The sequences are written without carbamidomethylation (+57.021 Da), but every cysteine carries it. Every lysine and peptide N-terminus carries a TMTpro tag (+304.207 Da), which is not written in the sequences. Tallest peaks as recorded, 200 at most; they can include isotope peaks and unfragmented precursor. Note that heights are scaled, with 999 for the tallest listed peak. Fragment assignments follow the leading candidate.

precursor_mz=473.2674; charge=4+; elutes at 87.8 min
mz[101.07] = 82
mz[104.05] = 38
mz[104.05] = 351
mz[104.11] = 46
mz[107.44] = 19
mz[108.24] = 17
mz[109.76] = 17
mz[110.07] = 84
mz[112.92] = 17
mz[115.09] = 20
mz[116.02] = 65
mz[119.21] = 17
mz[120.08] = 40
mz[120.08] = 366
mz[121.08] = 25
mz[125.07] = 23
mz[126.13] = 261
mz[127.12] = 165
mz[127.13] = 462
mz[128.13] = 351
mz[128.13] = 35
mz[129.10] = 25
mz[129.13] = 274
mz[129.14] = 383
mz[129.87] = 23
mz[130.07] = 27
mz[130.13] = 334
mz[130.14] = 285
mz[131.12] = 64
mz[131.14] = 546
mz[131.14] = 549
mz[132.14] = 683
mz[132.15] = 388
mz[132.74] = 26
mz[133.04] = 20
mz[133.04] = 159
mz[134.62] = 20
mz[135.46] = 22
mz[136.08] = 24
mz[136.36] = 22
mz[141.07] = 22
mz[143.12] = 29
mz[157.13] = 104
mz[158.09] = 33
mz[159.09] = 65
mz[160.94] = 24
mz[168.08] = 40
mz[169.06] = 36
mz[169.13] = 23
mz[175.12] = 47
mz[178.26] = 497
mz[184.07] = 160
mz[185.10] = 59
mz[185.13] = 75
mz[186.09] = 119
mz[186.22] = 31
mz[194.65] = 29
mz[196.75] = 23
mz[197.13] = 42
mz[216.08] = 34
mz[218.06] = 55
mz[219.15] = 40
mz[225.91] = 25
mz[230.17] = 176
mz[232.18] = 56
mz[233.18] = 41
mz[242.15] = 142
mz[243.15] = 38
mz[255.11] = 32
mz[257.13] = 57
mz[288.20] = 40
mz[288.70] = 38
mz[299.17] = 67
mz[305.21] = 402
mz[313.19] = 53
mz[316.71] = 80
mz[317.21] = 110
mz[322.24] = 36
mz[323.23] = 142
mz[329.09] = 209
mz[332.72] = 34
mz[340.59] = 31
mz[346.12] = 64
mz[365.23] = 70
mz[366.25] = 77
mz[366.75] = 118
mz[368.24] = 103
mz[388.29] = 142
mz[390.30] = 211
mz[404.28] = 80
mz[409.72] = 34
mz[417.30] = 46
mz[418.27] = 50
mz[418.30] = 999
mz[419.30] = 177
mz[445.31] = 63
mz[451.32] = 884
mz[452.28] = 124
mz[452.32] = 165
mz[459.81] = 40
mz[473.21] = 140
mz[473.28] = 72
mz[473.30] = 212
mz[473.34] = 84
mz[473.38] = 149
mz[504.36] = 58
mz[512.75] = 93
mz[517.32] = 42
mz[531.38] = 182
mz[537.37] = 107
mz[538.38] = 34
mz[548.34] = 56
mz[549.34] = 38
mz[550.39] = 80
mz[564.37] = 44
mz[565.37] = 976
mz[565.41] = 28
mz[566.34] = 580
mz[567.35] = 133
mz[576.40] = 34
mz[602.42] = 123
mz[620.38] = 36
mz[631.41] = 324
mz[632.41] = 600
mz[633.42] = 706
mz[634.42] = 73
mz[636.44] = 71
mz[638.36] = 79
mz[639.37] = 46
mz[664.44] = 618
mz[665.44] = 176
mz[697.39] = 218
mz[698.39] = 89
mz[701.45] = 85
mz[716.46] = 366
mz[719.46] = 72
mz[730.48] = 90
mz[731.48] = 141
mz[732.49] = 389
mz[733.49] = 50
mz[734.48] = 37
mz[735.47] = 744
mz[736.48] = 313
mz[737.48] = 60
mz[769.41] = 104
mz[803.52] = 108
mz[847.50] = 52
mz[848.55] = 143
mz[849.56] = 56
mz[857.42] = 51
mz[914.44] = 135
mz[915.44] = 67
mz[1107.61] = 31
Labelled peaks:
| m/z | ion |
|---|---|
| 101.07 | immonium Q |
| 104.05 | immonium M |
| 120.08 | immonium F |
| 121.08 | immonium F 13C |
| 126.13 | reporter |
| 127.12 | reporter |
| 127.13 | reporter |
| 128.13 | reporter |
| 128.13 | reporter |
| 129.13 | reporter |
| 129.14 | reporter |
| 130.13 | reporter |
| 130.14 | reporter |
| 131.14 | reporter |
| 131.14 | reporter |
| 132.14 | reporter |
| 132.15 | reporter |
| 133.04 | immonium C(cam) |
| 157.13 | int. AL-CO |
| 158.09 | int. QG-CO |
| 185.13 | int. AL |
| 186.09 | int. QG |
| 218.06 | int. GC |
| 242.15 | int. LQ |
| 243.15 | int. LQ 13C |
| 299.17 | int. LQG |
| 305.21 | cleaved tag |
| 313.19 | int. ALQ |
| 346.12 | int. QGC |
| 390.30 | a(1) |
| 418.30 | b(1) |
| 419.30 | b(1) 13C |
| 451.32 | y(1) |
| 452.32 | y(1) 13C |
| 512.75 | y(6)-H2O^2 |
| 537.37 | a(2) |
| 538.38 | a(2) 13C |
| 548.34 | y(2)-H2O |
| 549.34 | y(2)-H2O 13C |
| 565.37 | b(2) |
| 566.34 | y(2) |
| 567.35 | y(2) 13C |
| 636.44 | a(3) |
| 664.44 | b(3) |
| 665.44 | b(3) 13C |
| 697.39 | y(3) |
| 698.39 | y(3) 13C |
| 735.47 | b(4) |
| 736.48 | b(4) 13C |
| 737.48 | b(4) 13C2 |
| 848.55 | b(5) |
| 849.56 | b(5) 13C |
| 857.42 | y(4) |
| 914.44 | y(5) |
| 915.44 | y(5) 13C |
Likeliest peptide: LFVALQGCMDK - 99%
Chemical formula: C72[13C]14H142N16[15N]4O22S2
Precursor mass error: +0.3 ppm
Bonds covered: 10 of 10
Source protein: Very long-chain specific acyl-CoA dehydrogenase, mitochondrial (Acadvl, P50544)
Location: 471-481
Protein's organism: Mus musculus
Precursor neutral mass: 1889.040 Da

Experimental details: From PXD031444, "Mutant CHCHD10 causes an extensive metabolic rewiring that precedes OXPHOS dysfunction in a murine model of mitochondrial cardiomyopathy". The origin of the sample is Mus musculus. Protease: trypsin. These are HCD spectra acquired on Orbitrap Fusion Lumos.